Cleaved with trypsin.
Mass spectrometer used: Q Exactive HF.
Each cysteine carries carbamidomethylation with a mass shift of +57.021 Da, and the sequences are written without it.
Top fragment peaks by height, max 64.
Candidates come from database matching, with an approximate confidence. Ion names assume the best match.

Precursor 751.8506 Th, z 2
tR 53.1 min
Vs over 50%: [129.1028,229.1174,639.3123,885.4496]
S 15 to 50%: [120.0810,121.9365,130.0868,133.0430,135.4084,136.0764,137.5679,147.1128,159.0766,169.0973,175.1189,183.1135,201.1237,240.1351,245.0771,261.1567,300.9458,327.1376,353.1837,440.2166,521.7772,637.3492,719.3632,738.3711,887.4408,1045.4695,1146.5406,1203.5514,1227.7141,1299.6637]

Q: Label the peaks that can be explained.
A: F immonium 120.0810; y1-H2O 129.1028; y1-NH3 130.0868; C(cam) immonium 133.0430; Y immonium 136.0764; y1 147.1128; internal-GT 159.0766; a2 201.1237; b2 229.1174; y2 261.1567; b5-H2O 440.2166; y5 639.3123; y6 738.3711; y7 885.4496; y8 1045.4695; y9 1146.5406; y10 1203.5514

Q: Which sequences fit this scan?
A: LDAGTCFVNTYNK
Certainty: 0.99
Other contenders: none

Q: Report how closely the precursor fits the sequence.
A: m/z (calc) = 751.8508; error = -0.3 ppm.

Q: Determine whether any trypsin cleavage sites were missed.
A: No.

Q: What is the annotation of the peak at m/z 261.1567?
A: The ion y2 gives the peak at m/z 261.1567; it corresponds to the last 2 residues (NK), charge 1+.